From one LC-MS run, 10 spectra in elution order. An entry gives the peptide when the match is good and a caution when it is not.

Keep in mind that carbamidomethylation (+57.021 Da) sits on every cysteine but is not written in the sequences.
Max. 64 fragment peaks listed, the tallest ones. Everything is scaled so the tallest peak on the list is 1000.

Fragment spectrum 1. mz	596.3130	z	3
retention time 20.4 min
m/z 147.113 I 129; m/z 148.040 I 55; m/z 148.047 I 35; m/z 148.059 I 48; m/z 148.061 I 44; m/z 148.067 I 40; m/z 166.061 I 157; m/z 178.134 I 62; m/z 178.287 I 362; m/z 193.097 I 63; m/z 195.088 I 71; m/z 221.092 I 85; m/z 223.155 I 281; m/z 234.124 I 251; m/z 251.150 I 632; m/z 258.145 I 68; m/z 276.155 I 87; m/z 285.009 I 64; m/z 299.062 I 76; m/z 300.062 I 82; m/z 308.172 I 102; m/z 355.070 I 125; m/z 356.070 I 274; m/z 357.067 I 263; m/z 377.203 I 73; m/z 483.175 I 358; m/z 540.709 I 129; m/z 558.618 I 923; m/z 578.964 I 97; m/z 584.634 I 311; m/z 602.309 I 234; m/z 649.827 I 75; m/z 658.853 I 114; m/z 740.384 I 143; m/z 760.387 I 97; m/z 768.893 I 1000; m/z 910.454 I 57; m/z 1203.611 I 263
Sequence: LHGYLPSRQPNFTEK
Estimated probability: 99%
Also possible: none
Matched intensity: 60%
Observed mass: 1785.917 Da
Fragment matches: 147.113 = y1, 193.097 = int(GY-CO), 195.088 = int(HG), 221.092 = int(GY), 223.155 = a2, 251.150 = b2, 258.145 = y2-H2O, 276.155 = y2, 308.172 = b3, 377.203 = y3, 558.618 = y14 3+, 602.309 = y10 2+, 658.853 = y11 2+, 740.384 = y12 2+, 760.387 = y13-NH3 2+, 768.893 = y13 2+, 1203.611 = y10

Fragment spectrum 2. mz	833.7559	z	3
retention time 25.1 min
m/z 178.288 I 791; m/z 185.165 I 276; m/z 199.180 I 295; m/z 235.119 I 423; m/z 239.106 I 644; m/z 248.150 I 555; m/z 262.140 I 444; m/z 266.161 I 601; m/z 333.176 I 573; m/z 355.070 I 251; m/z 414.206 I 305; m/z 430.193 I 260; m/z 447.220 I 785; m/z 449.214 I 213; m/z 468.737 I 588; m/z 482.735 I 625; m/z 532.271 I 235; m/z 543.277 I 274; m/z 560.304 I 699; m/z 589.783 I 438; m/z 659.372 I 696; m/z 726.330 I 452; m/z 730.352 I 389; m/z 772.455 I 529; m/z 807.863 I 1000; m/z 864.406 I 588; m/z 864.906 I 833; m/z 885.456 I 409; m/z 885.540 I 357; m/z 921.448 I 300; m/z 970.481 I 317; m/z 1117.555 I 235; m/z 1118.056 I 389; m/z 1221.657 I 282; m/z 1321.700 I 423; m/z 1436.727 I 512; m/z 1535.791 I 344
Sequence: HKAEYTPHVDTGDYIIVLNADK
Estimated probability: 99%
Also possible: none
Matched intensity: 80%
Observed mass: 2498.246 Da
Fragment matches: 235.119 = int(PH), 248.150 = b2-H2O, 262.140 = y2, 266.161 = b2, 333.176 = y3, 414.206 = b7 2+, 430.193 = y4-NH3, 447.220 = y4, 449.214 = b4-NH3, 482.735 = b8 2+, 532.271 = b9 2+, 543.277 = y5-NH3, 560.304 = y5, 589.783 = b10 2+, 659.372 = y6, 726.330 = b13 2+, 730.352 = b6, 772.455 = y7, 807.863 = b14 2+, 864.406 = b15 2+, 864.906 = b15 2+ isotope, 885.456 = y16 2+, 885.540 = y8, 970.481 = b17 2+, 1117.555 = y20 2+, 1118.056 = y20 2+ isotope, 1321.700 = y12, 1436.727 = y13, 1535.791 = y14

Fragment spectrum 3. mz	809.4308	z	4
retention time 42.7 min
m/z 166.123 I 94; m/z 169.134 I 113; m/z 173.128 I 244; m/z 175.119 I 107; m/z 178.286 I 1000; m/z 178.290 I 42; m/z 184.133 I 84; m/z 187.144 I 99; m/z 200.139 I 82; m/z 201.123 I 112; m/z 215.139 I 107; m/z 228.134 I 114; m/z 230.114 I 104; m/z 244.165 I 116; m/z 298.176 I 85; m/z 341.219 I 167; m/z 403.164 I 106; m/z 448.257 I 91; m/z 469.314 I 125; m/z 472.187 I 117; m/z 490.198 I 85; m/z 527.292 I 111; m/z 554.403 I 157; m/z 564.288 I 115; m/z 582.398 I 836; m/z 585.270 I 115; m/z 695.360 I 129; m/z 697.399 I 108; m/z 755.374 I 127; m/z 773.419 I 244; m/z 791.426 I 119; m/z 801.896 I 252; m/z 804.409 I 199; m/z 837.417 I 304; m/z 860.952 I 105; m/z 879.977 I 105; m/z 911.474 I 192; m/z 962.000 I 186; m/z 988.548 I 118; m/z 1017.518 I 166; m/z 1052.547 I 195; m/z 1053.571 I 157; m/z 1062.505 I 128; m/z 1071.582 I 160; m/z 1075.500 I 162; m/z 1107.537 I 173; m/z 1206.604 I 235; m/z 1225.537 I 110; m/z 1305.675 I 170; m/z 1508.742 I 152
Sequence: KLNLIPSM[Oxidation]ASIQTTLVNNEVSKPLFDM[Oxidation]AK
Estimated probability: 90%
Also possible: none
Matched intensity: 49%
Observed mass: 3233.694 Da
Fragment matches: 200.139 = y2-H2O, 201.123 = y2-NH3, 298.176 = int(IPS), 341.219 = int(LNL), 403.164 = int(PSM[Oxidation]A), 448.257 = b8-H2O 2+, 469.314 = b4, 490.198 = int(PSM[Oxidation]AS), 527.292 = b10-H2O 2+, 554.403 = a5, 582.398 = b5, 773.419 = y7-CH4SO, 804.409 = y14 2+, 837.417 = y7, 860.952 = y15 2+, 911.474 = y16 2+, 962.000 = y17 2+, 988.548 = y9-CH4SO, 1017.518 = y18-NH3 2+, 1052.547 = y9, 1053.571 = b10-H2O, 1071.582 = b10, 1508.742 = y13

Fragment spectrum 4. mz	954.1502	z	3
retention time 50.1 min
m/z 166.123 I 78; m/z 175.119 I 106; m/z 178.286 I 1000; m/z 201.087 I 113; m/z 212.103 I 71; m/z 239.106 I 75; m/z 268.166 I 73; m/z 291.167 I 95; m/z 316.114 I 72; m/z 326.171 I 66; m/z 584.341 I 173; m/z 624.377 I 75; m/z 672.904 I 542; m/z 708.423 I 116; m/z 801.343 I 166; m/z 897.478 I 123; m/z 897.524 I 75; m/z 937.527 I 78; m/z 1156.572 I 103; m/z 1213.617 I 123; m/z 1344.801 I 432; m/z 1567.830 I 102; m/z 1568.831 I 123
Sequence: [Gln->pyro-Glu]-QLAEDNFGETEEVAPPTLRPVPPVSGK
Estimated probability: 90%
Also possible: none
Matched intensity: 49%
Observed mass: 2859.429 Da
Fragment matches: 201.087 = int(AE), 268.166 = a3, 291.167 = y3, 316.114 = int(AED), 584.341 = y6, 624.377 = y12 2+, 672.904 = y13 2+, 708.423 = y14 2+, 801.343 = b7, 937.527 = y18 2+, 1344.801 = y13

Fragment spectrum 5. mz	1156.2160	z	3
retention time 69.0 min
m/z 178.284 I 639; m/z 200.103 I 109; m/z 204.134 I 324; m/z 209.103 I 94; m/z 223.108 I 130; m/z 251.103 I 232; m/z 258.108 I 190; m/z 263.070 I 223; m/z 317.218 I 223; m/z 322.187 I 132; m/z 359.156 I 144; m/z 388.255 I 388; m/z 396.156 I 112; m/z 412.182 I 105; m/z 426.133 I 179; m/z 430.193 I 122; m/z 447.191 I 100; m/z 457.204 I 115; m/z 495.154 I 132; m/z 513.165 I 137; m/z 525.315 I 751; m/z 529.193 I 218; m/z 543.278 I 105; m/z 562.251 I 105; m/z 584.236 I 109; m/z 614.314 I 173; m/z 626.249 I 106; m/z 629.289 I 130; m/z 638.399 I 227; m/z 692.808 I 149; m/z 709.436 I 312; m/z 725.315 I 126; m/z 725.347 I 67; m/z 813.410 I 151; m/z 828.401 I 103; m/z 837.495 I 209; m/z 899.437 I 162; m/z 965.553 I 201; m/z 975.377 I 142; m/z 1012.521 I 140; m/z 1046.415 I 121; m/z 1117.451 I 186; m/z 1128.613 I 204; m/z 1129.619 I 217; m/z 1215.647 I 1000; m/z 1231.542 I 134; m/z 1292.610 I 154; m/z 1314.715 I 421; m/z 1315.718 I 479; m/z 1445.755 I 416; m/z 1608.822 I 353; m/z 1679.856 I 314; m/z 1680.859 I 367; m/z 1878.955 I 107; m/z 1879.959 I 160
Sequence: YSYDM[Oxidation]LGEAALTAADAQAYMVSYQQAIHAIGK
Estimated probability: 99%
Also possible: none
Matched intensity: 76%
Observed mass: 3465.626 Da
Fragment matches: 200.103 = int(AQ), 204.134 = y2, 209.103 = int(HA), 223.108 = a2, 251.103 = b2, 258.108 = int(GEA), 263.070 = int(DM[Oxidation]), 317.218 = y3, 322.187 = int(AIH), 359.156 = int(TAAD), 388.255 = y4, 396.156 = b3-H2O, 426.133 = int(YDM[Oxidation]), 447.191 = int(M[Oxidation]LGE), 513.165 = int(SYDM[Oxidation]), 525.315 = y5, 529.193 = b4, 638.399 = y6, 709.436 = y7, 725.315 = b6-CH4SO, 837.495 = y8, 965.553 = y9, 975.377 = b8, 1046.415 = b9, 1117.451 = b10, 1128.613 = y10, 1129.619 = y10 isotope, 1215.647 = y11, 1314.715 = y12, 1315.718 = y12 isotope, 1445.755 = y13, 1608.822 = y14, 1679.856 = y15, 1680.859 = y15 isotope, 1878.955 = y17, 1879.959 = y17 isotope

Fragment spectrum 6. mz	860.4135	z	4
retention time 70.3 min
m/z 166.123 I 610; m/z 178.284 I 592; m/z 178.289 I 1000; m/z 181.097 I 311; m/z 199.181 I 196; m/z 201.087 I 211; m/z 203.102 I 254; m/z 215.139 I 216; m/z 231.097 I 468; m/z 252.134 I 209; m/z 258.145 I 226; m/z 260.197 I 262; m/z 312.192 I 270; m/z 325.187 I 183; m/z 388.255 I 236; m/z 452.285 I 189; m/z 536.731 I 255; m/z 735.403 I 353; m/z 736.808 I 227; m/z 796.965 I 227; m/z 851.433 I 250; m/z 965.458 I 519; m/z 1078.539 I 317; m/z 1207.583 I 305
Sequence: ENSEDAREWQSGTFVAPTLIELDDFAELQK
Estimated probability: 60%
Also possible: none
Observed mass: 3437.625 Da
Fragment matches: 258.145 = y2-NH3, 312.192 = int(PTL), 388.255 = y3, 735.403 = y6, 736.808 = b13-H2O 2+, 965.458 = y8, 1078.539 = y9, 1207.583 = y10

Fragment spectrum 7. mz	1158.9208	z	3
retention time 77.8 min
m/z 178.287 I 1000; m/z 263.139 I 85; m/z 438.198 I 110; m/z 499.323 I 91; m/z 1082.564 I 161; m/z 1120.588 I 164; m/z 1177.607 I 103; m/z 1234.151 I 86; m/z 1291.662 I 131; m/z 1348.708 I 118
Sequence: DNPPQDLIDLNPNQSVPTLVDRELTLWESR
Estimated probability: 60%
Also possible: none
Observed mass: 3473.741 Da
Fragment matches: 438.198 = int(PPQD), 1082.564 = y28 3+, 1120.588 = y19 2+, 1177.607 = y20 2+, 1234.151 = y21 2+, 1291.662 = y22 2+

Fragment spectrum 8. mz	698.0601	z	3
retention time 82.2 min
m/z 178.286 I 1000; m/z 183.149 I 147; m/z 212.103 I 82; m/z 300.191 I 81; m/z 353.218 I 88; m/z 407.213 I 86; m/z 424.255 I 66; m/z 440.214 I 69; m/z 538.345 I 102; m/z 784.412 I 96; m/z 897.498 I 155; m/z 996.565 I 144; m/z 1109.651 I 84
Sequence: AVPIAEAM[Oxidation]LAIVLMDHLLR
Estimated probability: 90%
Also possible: none
Matched intensity: 26%
Observed mass: 2091.158 Da
Fragment matches: 538.345 = y4, 784.412 = y6, 897.498 = y7, 996.565 = y8, 1109.651 = y9

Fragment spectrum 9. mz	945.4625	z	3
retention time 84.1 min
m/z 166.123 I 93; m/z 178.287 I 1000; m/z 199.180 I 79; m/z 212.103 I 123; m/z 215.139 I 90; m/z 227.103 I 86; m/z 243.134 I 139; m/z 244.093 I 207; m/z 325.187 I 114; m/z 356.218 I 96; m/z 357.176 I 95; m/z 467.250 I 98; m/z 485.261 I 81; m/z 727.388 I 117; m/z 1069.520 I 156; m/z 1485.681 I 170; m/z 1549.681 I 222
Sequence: ELELLELFNALPESEQDTQLAEM[Oxidation]R
Estimated probability: 60%
Also possible: none
Observed mass: 2833.366 Da
Fragment matches: 215.139 = a2, 243.134 = b2, 356.218 = int(LEL), 467.250 = b4-H2O, 485.261 = b4, 727.388 = b6, 1485.681 = y13-CH4SO, 1549.681 = y13

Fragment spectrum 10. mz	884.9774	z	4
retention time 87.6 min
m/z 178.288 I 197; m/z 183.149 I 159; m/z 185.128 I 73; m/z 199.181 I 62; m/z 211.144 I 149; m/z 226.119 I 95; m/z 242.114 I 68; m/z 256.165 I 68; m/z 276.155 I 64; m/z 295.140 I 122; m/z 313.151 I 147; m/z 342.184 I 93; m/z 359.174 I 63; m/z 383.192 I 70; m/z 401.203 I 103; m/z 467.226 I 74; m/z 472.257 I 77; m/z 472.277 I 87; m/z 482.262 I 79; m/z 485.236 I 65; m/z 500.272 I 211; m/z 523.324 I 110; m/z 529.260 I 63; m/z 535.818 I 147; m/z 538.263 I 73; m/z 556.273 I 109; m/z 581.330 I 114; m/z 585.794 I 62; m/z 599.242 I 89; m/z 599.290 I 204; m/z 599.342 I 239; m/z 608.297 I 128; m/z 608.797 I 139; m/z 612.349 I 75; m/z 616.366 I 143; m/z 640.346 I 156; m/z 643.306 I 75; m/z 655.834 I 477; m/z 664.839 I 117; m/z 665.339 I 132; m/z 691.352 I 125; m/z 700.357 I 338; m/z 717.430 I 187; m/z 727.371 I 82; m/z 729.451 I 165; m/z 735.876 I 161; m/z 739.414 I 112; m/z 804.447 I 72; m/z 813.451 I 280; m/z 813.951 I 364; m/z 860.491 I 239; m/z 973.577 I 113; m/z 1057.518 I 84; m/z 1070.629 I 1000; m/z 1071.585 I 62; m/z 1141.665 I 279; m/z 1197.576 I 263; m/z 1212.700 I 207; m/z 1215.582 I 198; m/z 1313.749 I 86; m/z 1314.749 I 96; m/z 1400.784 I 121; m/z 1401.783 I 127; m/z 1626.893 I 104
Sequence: LGTEVVSDQQGTIAALLGASPGASTAAPIMLNLLEK
Estimated probability: 90%
Also possible: none
Matched intensity: 62%
Observed mass: 3535.880 Da
Fragment matches: 183.149 = int(PI-CO), 185.128 = int(IA), 211.144 = int(PI), 226.119 = int(PGA), 242.114 = int(SPG), 256.165 = int(IAA), 276.155 = y2, 313.151 = int(GASP), 342.184 = int(PIM), 359.174 = int(MLN), 383.192 = b4-H2O, 401.203 = b4, 472.257 = int(IMLN), 472.277 = a5, 482.262 = b5-H2O, 485.236 = int(PGASTA), 500.272 = b5, 535.818 = y9 2+, 581.330 = b6-H2O, 599.342 = b6, 616.366 = y5, 729.451 = y6, 804.447 = y16-H2O 2+, 813.451 = y16 2+, 813.951 = y16 2+ isotope, 860.491 = y7, 973.577 = y8, 1057.518 = b10, 1070.629 = y9, 1141.665 = y10, 1197.576 = b12-H2O, 1212.700 = y11, 1215.582 = b12, 1313.749 = y12, 1314.749 = y12 isotope, 1400.784 = y13, 1401.783 = y13 isotope

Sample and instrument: The sample was prepared from Escherichia coli. Recorded for this sample: run type: fraction series; strain: K12; material: affinity pull-down eluate from cell lysate; genotype: SPA-tagged yacL; treatment: anti-FLAG pull-down, bait YacL; extract: sulfo-SDA crosslinked tryptic peptides, peptide size exclusion fraction; fraction: SEC fraction 06. The protease used was trypsin. The measurements were made on Orbitrap Fusion Lumos.